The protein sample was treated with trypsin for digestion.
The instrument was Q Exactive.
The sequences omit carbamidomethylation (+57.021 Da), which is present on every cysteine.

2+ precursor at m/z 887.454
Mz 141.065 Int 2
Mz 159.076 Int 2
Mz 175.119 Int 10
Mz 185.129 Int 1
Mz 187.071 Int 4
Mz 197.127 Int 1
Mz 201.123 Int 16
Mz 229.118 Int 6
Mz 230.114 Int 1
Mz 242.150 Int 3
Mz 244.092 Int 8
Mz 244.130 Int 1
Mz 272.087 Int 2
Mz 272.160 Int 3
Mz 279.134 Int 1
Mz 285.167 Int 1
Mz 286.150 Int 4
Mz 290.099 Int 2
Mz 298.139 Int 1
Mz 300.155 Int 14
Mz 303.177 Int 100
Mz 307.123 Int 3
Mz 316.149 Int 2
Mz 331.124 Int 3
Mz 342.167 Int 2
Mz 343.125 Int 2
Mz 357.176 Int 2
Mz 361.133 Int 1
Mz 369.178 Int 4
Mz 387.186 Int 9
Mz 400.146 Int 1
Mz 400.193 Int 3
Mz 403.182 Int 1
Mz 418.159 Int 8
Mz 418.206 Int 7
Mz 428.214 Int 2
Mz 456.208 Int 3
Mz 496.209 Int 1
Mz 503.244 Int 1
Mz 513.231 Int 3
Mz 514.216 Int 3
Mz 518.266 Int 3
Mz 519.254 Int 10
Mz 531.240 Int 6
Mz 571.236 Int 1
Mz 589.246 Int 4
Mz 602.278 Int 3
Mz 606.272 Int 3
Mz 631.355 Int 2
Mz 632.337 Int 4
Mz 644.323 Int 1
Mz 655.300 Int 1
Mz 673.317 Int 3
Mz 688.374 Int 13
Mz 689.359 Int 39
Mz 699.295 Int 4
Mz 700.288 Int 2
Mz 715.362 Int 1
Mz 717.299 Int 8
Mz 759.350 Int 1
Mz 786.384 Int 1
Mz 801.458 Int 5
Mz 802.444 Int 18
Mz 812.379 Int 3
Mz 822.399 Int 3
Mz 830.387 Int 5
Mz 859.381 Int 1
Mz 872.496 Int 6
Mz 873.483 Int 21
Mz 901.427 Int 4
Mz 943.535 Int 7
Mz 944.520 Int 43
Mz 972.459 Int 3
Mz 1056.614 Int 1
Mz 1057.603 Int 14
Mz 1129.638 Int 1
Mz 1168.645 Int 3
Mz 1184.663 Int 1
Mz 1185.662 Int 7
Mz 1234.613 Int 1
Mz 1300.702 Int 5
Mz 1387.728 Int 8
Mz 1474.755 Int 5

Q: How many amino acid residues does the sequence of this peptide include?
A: Residues: 17.

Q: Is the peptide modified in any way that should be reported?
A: Yes. Mods: deamidation on N15.

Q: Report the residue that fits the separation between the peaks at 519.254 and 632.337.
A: A difference of 113.083 is observed; it matches leucine or isoleucine (L/I), residue mass 113.084.

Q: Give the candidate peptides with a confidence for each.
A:
  ADISSDQIAAIGITN[Deamidated]QR	99%

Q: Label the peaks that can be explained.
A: a2 at 159.08 | y1 at 175.12 | IA internal at 185.13 | b2 at 187.07 | IS internal at 201.12 | DI internal at 229.12 | QI internal at 242.15 | DQ internal at 244.09 | SSD-H2O internal at 272.09 | a3 at 272.16 | y2-H2O at 285.17 | y2-NH3 at 286.15 | SSD internal at 290.10 | DIS-H2O internal at 298.14 | b3 at 300.16 | y2 at 303.18 | DIS internal at 316.15 | SDQ internal at 331.12 | DQI internal at 357.18 | b4-H2O at 369.18 | b4 at 387.19 | y3-H2O at 400.19 | DISS internal at 403.18 | SSDQ internal at 418.16 | y3 at 418.21 | DQIA internal at 428.21 | b5-H2O at 456.21 | y4 at 519.25 | b6-H2O at 571.24 | b6 at 589.25 | y5 at 632.34 | y6 at 689.36 | b7-H2O at 699.30 | b7-NH3 at 700.29 | b7 at 717.30 | y7 at 802.44 | b8-H2O at 812.38 | b8 at 830.39 | y8 at 873.48 | b9 at 901.43 | y9 at 944.52 | b10 at 972.46 | y10 at 1057.60 | y11-NH3 at 1168.65 | y11 at 1185.66 | y12 at 1300.70 | y13 at 1387.73 | y14 at 1474.76

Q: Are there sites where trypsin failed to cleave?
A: Count: 0.

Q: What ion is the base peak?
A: Peak at m/z 303.177, assigned y2: the last 2 residues (QR), charge 1+.

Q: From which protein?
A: Glycerol kinase (glpK, P0A6F4), residues 68 to 84.

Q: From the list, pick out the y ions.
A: y1, y2, y3, y4, y5, y6, y7, y8, y9, y10, y11, y12, y13 and y14.